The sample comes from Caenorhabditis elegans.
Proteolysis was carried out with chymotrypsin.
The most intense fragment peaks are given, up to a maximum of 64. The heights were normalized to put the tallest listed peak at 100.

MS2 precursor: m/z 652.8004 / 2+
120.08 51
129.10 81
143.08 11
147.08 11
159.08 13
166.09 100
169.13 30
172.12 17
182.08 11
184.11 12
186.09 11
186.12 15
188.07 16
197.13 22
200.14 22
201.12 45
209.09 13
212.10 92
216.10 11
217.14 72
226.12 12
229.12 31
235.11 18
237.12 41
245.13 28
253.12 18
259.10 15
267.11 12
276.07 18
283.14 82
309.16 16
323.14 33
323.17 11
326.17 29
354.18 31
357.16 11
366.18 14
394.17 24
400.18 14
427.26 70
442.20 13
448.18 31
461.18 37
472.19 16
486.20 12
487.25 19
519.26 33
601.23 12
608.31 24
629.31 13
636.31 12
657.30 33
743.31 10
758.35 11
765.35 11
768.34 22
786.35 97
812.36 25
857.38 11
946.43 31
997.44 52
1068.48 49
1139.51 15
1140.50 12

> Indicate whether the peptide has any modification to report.
Yes, report carbamidomethylation on C4.

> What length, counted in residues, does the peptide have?
Peptide length = 12 residues.

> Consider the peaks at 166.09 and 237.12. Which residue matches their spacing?
The gap is 71.03, which matches alanine (A), residue mass 71.04.

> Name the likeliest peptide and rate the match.
GKDC(cam)PVEPNAAF [0.99]

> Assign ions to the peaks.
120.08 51 imm(F)
129.10 81 ?
143.08 11 ?
147.08 11 ?
159.08 13 ?
166.09 100 y_1
169.13 30 ?
172.12 17 ?
182.08 11 ?
184.11 12 ?
186.09 11 ?
186.12 15 b_2
188.07 16 ?
197.13 22 ?
200.14 22 ?
201.12 45 ?
209.09 13 ?
212.10 92 ?
216.10 11 ?
217.14 72 ?
226.12 12 ?
229.12 31 ?
235.11 18 ?
237.12 41 y_2
245.13 28 ?
253.12 18 ?
259.10 15 ?
267.11 12 ?
276.07 18 ?
283.14 82 b_3-H2O
309.16 16 ?
323.14 33 ?
323.17 11 ?
326.17 29 internal-PVE
354.18 31 internal-PNAA
357.16 11 internal-C(cam)PV
366.18 14 ?
394.17 24 ?
400.18 14 ?
427.26 70 ?
442.20 13 b_8^2+
448.18 31 ?
461.18 37 b_4
472.19 16 internal-DC(cam)PV
486.20 12 internal-C(cam)PVE
487.25 19 ?
519.26 33 y_5
601.23 12 ?
608.31 24 internal-PVEPNA
629.31 13 a_6
636.31 12 ?
657.30 33 b_6
743.31 10 ?
758.35 11 a_7
765.35 11 ?
768.34 22 b_7-H2O
786.35 97 b_7
812.36 25 ?
857.38 11 ?
946.43 31 ?
997.44 52 b_9
1068.48 49 b_10
1139.51 15 b_11
1140.50 12 ?

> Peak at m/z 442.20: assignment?
The ion at m/z 442.20 is b_8^2+, corresponding to the first 8 residues (GKDCPVEP), charge 2+.

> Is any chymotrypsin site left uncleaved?
No.

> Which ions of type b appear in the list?
b2, b4, b6, b7, b8, b9, b10 and b11.

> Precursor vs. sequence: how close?
Computed m/z 652.8006, giving -0.3 ppm error.